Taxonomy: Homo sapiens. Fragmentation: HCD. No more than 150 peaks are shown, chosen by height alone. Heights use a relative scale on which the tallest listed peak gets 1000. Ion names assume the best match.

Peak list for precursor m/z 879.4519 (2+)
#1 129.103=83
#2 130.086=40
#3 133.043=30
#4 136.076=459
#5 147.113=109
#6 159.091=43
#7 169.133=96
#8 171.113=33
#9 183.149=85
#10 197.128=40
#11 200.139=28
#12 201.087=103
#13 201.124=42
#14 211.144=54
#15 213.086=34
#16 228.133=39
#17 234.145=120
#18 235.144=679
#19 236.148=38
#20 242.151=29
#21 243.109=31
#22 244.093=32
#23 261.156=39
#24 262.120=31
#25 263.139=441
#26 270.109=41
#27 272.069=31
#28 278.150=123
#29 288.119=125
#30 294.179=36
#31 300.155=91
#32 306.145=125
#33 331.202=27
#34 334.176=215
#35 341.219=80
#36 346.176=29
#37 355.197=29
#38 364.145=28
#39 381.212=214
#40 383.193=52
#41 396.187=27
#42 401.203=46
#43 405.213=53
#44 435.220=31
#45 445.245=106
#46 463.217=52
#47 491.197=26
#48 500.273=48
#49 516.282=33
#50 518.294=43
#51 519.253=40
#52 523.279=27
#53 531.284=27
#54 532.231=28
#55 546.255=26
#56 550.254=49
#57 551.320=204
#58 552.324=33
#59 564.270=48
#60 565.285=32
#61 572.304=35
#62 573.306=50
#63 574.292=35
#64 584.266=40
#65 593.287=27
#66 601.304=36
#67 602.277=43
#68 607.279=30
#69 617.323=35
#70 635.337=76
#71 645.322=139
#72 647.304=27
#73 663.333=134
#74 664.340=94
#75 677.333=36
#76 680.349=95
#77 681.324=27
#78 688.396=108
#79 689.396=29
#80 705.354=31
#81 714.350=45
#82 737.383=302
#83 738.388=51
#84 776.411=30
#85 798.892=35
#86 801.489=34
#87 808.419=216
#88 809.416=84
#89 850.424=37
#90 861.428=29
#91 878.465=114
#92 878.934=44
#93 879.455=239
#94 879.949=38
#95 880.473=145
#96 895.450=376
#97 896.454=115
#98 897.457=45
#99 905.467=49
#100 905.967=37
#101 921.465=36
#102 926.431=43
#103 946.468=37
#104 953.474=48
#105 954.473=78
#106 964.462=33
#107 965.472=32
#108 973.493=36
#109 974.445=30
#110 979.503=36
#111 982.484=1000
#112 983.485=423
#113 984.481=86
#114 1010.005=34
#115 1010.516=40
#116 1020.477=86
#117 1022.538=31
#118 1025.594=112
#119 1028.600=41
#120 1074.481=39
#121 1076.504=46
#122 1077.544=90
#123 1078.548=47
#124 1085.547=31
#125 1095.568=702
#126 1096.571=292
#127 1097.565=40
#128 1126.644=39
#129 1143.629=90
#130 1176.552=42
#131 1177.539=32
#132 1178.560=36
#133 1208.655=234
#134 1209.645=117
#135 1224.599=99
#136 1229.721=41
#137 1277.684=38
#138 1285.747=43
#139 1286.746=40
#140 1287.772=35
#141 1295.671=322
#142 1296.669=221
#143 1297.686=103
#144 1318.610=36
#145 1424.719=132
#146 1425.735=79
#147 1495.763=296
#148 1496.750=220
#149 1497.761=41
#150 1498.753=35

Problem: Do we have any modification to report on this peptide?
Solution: None to report.

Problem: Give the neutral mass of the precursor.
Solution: Taking the proton mass 1.00728 off the m/z and then multiplying by 2 gives 1756.889 Da.

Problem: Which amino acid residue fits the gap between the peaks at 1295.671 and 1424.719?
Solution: The match is glutamate (E): gap 129.048, residue mass 129.043.

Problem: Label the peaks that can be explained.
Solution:
ion	m/z
y(1)	147.113
y(2)	234.145
y(3)	381.212
y(5)	551.320
y(7)	737.383
y(8)	808.419
y(9)	895.450
y(10)	982.484
y(11)	1095.568
y(12)	1208.655
y(13)	1295.671
y(14)	1424.719
y(15)	1495.763
b(2)	263.139
b(3)	334.176
b(4)	463.217
b(5)	550.254
b(6)	663.333
b(7)	776.411
y(1)-H2O	129.103
y(1)-NH3	130.086
y(10)-H2O	964.462
y(11)-H2O	1077.544
y(13)-H2O	1277.684
b(6)-H2O	645.322
a(2)	235.144
a(4)	435.220
a(6)	635.337
p^2	879.455
int. VA	171.113
int. AE	201.087
int. SL	201.124
int. GEG	244.093
int. AES-H2O	270.109
int. AES	288.119
int. VAE	300.155
int. AESL	401.203
int. GLFS	405.213
imm(Y)	136.076
a(2) isotope	236.148
y(5) isotope	552.324
b(6) isotope	664.340
y(7) isotope	738.388
y(8) isotope	809.416
y(9) isotope	896.454
y(9) 2nd isotope	897.457
y(10)-H2O isotope	965.472
y(10) isotope	983.485
y(10) 2nd isotope	984.481
y(11)-H2O isotope	1078.548
y(11) isotope	1096.571
y(11) 2nd isotope	1097.565
y(13) isotope	1296.669

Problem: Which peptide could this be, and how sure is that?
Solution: YVAESLISSAGEGLFSK
Match probability: 99%
Close rivals: none found

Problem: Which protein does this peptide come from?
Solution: Histone-lysine N-methyltransferase SETD7 (SETD7, Q8WTS6), residues 217 to 233.

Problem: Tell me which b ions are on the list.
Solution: b2, b3, b4, b5, b6 and b7.